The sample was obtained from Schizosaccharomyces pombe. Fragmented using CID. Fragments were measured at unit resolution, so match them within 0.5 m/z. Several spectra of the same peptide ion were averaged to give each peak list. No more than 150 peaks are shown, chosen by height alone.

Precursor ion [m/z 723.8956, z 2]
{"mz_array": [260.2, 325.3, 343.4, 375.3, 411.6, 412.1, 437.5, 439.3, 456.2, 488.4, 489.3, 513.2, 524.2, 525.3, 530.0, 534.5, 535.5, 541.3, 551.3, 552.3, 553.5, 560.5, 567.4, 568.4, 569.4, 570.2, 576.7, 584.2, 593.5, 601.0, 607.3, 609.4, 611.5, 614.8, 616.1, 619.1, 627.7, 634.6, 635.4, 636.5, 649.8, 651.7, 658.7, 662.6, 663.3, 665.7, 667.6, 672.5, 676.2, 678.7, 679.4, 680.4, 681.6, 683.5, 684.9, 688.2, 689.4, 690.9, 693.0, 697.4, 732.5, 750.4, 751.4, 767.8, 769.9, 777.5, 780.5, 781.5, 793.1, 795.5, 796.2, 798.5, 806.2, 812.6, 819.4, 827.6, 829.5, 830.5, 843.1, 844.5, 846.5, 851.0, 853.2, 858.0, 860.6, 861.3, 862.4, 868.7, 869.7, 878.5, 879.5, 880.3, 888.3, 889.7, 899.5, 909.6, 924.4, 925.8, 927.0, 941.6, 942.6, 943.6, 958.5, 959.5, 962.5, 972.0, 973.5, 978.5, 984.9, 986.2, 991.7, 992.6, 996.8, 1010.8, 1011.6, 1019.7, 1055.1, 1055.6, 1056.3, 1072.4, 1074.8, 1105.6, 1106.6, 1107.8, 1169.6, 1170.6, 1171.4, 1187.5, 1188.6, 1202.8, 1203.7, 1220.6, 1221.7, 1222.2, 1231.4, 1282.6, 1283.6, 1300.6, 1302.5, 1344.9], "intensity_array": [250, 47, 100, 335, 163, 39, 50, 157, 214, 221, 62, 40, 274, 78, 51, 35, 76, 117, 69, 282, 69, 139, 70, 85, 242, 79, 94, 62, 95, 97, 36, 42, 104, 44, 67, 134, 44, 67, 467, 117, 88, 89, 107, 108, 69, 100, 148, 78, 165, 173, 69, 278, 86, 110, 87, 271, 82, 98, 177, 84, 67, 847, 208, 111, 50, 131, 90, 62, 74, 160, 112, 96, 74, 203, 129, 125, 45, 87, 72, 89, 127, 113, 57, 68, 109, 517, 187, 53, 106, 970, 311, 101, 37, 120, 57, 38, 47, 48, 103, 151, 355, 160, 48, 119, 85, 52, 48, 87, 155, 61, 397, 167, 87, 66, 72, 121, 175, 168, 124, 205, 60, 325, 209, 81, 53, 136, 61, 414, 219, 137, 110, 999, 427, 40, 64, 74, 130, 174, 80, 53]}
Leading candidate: LLDNLQDFLDIK
Assignment confidence: almost certain
Modifications: none
Formula: C66H107N15O21
Theoretical neutral mass: 1445.7766 Da
Bond coverage: 11 of 11
Fragment annotation:
260.2 y2
375.3 y3
439.3 b4-NH3
456.2 b4
488.4 y4
489.3 y4 M+1
541.3 a5
551.3 b5-H2O
552.3 b5-NH3
569.4 b5
635.4 y5
636.5 y5 M+1
667.6 y11++
679.4 b6-H2O
680.4 b6-NH3
681.6 b6-NH3 M+1
697.4 b6
732.5 y6-H2O
750.4 y6
751.4 y6 M+1
795.5 b7-NH3
812.6 b7
878.5 y7
879.5 y7 M+1
959.5 b8
973.5 y8-H2O
991.7 y8
992.6 y8 M+1
1055.6 b9-NH3
1072.4 b9
1105.6 y9
1106.6 y9 M+1
1169.6 b10-H2O
1170.6 b10-NH3
1171.4 b10-NH3 M+1
1187.5 b10
1188.6 b10 M+1
1220.6 y10
1221.7 y10 M+1
1282.6 b11-H2O
1283.6 b11-NH3
1300.6 b11